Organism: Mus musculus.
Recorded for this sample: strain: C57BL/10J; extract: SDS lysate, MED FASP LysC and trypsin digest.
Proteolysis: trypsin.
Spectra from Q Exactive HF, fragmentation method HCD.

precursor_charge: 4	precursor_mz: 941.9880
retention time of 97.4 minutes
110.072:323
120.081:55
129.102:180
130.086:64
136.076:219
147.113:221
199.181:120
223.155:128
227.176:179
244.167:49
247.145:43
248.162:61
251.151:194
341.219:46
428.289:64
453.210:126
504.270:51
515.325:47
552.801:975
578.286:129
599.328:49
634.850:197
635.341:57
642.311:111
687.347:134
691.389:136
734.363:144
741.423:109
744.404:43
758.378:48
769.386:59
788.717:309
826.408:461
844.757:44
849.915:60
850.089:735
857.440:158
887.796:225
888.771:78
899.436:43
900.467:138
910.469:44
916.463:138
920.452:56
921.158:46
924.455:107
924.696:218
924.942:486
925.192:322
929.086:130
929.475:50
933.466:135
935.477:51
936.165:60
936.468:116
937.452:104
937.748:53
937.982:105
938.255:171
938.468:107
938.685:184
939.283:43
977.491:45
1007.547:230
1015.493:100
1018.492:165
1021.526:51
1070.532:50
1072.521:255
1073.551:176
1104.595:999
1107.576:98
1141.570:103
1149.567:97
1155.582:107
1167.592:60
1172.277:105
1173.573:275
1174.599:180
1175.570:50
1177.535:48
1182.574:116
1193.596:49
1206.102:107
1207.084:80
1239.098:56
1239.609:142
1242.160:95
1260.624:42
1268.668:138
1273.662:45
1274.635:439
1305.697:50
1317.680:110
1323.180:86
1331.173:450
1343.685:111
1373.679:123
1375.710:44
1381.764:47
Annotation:
1104.595 → y10
552.801 → y10++
850.089 → b22+++
826.408 → b21+++
1331.173 → b23++
1274.635 → b22++
110.072 → H immonium
788.717 → b20+++
1173.573 → b20-H2O++
1007.547 → y9
887.796 → b23+++
147.113 → y1
136.076 → Y immonium
251.151 → b2
129.102 → y1-H2O
1073.551 → b28+++
1018.492 → b9
734.363 → b19+++
1239.609 → b21++ iso1
578.286 → b10++
223.155 → a2
453.210 → b8++
1182.574 → b20++
642.311 → b11++
1172.277 → y31+++
130.086 → y1-NH3
248.162 → y2
1239.098 → b21++
120.081 → F immonium
937.748 → precursor-NH3++++
504.270 → y9++
1305.697 → y23++
Proposed sequence: HLNSHMNALHQGMQANRLFYLALPPTVYEAVTK (confidence 0.90)
Mods: none
Formula: C169H262N48O46S2
Theoretical neutral mass: 3763.9079 Da
Precursor mass error: +4.0 ppm
Explained intensity: 54%
Cleavages seen: 14 of 32
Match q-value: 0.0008
Organism: Mus musculus
Neutral mass: 3763.923 Da